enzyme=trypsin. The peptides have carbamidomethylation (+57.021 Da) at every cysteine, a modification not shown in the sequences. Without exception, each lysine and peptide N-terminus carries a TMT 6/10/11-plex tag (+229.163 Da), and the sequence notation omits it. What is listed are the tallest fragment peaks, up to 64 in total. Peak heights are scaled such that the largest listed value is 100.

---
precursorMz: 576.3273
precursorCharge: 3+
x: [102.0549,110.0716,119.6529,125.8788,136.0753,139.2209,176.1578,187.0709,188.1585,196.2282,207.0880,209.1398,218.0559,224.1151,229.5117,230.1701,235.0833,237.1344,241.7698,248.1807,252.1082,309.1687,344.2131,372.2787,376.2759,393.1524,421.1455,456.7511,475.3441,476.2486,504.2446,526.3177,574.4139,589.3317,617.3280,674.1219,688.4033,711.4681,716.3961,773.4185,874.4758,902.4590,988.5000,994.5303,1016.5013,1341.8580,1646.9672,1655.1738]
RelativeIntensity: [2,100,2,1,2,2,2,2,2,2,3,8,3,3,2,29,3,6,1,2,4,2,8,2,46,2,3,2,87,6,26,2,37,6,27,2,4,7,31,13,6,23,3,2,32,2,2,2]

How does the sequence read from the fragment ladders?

The precursor at m/z 576.3273, charge 3+, has a neutral mass of 1725.960 Da.

y series, reading in from the C-terminus, initial value water plus a proton (19.018):
y1 376.2759: +357.2581 = K(+229.16)
y2 475.3441: +99.0682 = V
y3 574.4139: +99.0698 = V
y4 711.4681: +137.0542 = H
Last y -> MH+ (whole peptide): 1015.50 = unidentified residues

b series read N-terminus first; origin at a proton (1.007):
b1 344.2131: +343.2058 = N with the terminal +229.16
b2 504.2446: +160.0315 = C(+57.02)
b3 617.3280: +113.0834 = L/I
b4 716.3961: +99.0681 = V
b5 773.4185: +57.0224 = G
b6 902.4590: +129.0405 = E
b7 1016.5013: +114.0423 = N

The matched peptide is NCLVGENHVVK, calculated mass 1725.960 Da. The steps do not tell L from I, so the letters chosen there are not shown by the ladders.

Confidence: firm
Explained peaks:
102.0549,E immonium
110.0716,H immonium
187.0709,int GE
209.1398,int HV-CO
224.1151,int NH-CO
230.1701,tag ion
237.1344,int HV
252.1082,int NH
344.2131,b_1
376.2759,y_1
475.3441,y_2
476.2486,a_2
504.2446,b_2
574.4139,y_3
589.3317,a_3
617.3280,b_3
688.4033,a_4
711.4681,y_4
716.3961,b_4
773.4185,b_5
902.4590,b_6
1016.5013,b_7